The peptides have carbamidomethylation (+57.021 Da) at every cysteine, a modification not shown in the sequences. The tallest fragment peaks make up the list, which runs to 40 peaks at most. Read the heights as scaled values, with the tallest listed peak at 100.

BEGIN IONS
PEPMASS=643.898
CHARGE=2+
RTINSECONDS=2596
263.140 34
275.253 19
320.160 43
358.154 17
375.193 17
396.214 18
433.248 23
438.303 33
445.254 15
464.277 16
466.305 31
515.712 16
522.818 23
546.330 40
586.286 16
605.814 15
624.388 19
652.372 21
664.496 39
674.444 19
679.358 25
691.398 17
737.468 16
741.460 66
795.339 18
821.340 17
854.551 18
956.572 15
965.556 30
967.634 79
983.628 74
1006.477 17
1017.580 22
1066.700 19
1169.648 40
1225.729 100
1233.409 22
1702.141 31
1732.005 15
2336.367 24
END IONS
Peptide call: GYVIIKPLVWV, probability 99%
Modifications: none
Formula: C66H103N13O13
Calculated monoisotopic mass: 1285.7798 Da
Bonds covered: 5 of 10
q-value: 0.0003
Organism: Homo sapiens
Measured neutral mass: 1285.781 Da
Residues whose order the peaks leave open: G1-Y2, K6-V9, W10-V11
Peak identities: y6 (741.460), y7 +I (854.551), y8 +I (967.634), y9 +V (1066.700), b3 +GYV (320.160), b4 +I (433.248), b5 +I (546.330), b9 (983.628)

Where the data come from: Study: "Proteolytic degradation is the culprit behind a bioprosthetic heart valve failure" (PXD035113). The sample was sourced from Homo sapiens. The digestion used trypsin. Spectra from maXis.